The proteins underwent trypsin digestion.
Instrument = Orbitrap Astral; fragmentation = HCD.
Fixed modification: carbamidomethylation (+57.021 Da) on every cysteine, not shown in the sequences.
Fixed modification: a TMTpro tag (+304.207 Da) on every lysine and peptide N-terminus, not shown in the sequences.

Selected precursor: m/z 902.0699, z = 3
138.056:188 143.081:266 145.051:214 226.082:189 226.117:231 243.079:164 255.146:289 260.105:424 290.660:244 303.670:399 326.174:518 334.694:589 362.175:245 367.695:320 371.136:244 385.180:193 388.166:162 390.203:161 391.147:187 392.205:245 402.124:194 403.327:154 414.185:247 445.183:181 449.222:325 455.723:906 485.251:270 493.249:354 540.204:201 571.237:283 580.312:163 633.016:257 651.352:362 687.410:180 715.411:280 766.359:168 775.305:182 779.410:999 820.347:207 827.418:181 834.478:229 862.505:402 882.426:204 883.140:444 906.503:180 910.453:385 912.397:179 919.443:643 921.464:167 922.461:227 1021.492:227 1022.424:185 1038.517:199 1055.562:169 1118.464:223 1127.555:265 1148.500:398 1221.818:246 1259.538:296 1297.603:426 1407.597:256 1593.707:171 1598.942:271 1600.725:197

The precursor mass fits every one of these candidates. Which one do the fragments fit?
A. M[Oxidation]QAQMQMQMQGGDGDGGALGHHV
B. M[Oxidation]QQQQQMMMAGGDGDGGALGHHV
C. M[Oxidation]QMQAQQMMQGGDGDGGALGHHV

Answer: A
Matches among the b and y ions: 12 for A, 6 for B and 10 for C.

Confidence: almost certain
Assignments: y2+ (255.146) | y3+ (392.205) | y4+ (449.222) | y10+ (919.443) | y13+ (1148.500) | y15+ (1407.597) | b2+ (580.312) | b3+ (651.352) | b4+ (779.410) | b5+ (910.453) | b6+ (1038.517) | b8+ (1297.603) | y14-NH3+ (1259.538) | y22-NH3++ (1118.464) | b4-CH4SO+ (715.411) | b6-NH3+ (1021.492) | int. QMQ (388.166) | int. MQM (391.147)